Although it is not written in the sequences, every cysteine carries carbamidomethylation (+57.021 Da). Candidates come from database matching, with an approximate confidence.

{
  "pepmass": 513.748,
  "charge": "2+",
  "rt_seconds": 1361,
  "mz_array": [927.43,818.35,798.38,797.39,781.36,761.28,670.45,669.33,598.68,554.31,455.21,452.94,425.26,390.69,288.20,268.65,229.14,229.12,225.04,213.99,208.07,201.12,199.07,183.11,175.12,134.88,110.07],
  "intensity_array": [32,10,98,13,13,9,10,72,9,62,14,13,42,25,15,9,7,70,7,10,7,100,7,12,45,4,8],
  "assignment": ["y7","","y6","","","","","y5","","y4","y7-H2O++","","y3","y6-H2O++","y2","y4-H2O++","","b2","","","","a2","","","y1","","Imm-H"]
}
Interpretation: VEEN(deam)EHLR
Assignment confidence: firm
Modified residues: deamidation on N4
Calculated mass: 1025.4778 Da
Matched intensity: 82%
Backbone bonds with an ion: 7 of 7
Protein: EF-hand and coiled-coil domain-containing protein 1 (EFCC1, Q9HA90)
Residues: 490-497

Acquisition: Taxon: Homo sapiens. Digestion protease: trypsin. Fragment ions were generated by HCD.